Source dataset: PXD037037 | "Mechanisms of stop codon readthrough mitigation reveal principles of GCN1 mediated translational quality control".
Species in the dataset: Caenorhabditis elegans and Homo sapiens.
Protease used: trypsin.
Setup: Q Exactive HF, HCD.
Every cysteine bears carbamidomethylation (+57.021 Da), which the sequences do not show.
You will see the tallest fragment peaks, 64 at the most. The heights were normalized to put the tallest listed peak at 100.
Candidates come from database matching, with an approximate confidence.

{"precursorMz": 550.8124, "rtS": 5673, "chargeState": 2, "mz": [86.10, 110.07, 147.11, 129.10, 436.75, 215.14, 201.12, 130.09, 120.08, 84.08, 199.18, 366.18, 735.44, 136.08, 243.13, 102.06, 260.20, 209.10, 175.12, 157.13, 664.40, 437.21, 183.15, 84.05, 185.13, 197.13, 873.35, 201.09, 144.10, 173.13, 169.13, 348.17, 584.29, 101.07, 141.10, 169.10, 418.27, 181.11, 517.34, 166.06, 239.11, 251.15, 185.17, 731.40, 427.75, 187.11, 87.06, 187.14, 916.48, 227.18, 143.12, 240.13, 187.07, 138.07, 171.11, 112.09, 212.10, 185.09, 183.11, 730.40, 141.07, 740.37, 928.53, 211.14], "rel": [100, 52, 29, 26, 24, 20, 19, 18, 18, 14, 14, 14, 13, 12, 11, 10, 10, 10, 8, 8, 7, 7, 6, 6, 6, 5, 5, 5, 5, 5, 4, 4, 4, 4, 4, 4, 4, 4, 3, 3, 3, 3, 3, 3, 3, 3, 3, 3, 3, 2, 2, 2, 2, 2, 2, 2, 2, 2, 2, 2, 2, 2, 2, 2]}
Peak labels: 147.11 y1 +K, 260.20 y2 +L, 418.27 y4 +GT, 517.34 y5 +V, 664.40 y6 +F, 735.44 y7 +A, 436.75 y8^2 +H, 366.18 b3 +DIH, 584.29 b5 +AF, 740.37 b7 +VG, 129.10 y1-18, 130.09 y1-17, 427.75 y8-18^2, 348.17 b3-18, 201.12 a2, 181.11 HA-28 internal, 187.14 TL-28 internal, 197.13 TL-18 internal, 209.10 HA internal, 215.14 TL internal, 251.15 IH internal, 84.08 imm K-17, 86.10 imm L/I, 110.07 imm H, 120.08 imm F
Peptide candidates:
* DIHAFVGTLK, 0.99
Monoisotopic mass: 1099.6026 Da
Precursor error: +6.9 ppm
Matched intensity: 70%
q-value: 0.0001
Protein: Probable phospholipid-transporting ATPase tat-5 (tat-5, G5EBH1)